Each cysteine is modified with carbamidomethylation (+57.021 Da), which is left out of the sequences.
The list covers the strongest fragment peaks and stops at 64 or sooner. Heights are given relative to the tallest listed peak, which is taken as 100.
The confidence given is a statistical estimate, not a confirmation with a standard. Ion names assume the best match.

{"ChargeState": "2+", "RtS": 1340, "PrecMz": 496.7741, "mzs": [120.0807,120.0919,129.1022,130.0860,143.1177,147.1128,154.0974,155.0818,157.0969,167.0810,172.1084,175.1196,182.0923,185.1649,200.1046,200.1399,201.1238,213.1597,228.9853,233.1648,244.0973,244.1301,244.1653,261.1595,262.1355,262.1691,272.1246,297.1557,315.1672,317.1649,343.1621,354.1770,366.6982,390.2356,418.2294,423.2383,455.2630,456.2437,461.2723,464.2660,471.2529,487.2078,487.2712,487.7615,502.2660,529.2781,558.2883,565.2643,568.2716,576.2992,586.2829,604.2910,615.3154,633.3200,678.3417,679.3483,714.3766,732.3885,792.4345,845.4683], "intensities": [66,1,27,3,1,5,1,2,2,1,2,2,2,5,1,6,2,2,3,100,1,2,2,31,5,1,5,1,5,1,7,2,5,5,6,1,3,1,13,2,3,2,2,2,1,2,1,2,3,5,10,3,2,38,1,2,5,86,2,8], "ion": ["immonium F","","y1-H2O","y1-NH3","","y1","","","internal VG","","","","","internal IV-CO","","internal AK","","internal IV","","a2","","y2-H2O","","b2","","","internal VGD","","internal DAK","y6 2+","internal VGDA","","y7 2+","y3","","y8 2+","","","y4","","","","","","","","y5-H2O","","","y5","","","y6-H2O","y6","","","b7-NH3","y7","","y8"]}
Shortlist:
1) FIVGDAKDK | 99%
Formula: C45H73N11O14 | Calculated monoisotopic mass: 991.5338 Da | Share of listed intensity explained: 84% | Order taken from the database: K7-D8

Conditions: Protease for the digest: trypsin. Instrument: Orbitrap Exploris 480; fragmentation: HCD.